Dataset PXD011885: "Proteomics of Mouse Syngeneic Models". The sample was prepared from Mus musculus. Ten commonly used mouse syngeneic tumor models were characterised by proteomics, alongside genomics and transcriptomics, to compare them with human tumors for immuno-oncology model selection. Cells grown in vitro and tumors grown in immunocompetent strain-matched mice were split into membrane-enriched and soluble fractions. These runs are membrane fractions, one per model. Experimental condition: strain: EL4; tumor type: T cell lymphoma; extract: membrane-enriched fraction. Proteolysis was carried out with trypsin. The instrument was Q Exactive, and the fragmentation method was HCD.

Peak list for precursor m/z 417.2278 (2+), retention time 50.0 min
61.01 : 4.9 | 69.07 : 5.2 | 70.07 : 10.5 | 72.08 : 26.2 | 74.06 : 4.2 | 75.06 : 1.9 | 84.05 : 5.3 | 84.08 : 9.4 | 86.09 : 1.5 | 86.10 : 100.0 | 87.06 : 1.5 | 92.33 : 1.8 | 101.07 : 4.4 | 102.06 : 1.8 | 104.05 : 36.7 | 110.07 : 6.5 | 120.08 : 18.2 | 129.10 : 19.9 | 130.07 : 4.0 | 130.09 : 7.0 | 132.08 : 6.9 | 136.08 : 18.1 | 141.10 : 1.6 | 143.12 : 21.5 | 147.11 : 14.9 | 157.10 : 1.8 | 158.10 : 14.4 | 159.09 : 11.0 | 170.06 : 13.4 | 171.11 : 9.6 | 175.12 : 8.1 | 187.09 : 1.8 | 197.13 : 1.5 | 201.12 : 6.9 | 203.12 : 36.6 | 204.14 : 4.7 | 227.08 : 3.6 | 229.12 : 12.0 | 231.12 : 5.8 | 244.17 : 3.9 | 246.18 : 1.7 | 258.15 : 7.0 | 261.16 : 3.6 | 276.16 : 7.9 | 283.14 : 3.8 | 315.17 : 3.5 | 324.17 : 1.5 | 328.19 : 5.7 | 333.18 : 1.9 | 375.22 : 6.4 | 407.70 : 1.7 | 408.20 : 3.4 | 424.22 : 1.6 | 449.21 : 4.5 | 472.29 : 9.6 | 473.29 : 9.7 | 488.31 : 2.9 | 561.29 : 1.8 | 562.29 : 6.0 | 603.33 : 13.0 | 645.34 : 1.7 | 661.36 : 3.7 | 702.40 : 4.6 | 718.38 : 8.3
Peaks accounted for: y1 +K = 147.11, y2 +E = 276.16, y3 +V = 375.22, y4 +I = 488.31, y5 +D = 603.33, y6 +V = 702.40, b2 +MV = 231.12, y1-H2O = 129.10, y1-NH3 = 130.09, y2-H2O = 258.15, a2 = 203.12, DI-CO internal = 201.12, DI internal = 229.12, VDI internal = 328.19, immonium V = 72.08, immonium E-H2O = 84.05, immonium K-NH3 = 84.08, immonium L/I = 86.10, immonium E = 102.06, immonium M = 104.05
Best candidate: MVDIVEK - 99%
Elemental formula: C36H64N8O12S
Monoisotopic mass: 832.4364 Da
Mass error: +5.5 ppm
Bonds covered: 6 of 6
Source protein: DNA replication licensing factor MCM7 (Mcm7, Q61881)
Protein positions: 621-627
Protein's organism: Mus musculus
Observed mass: 832.441 Da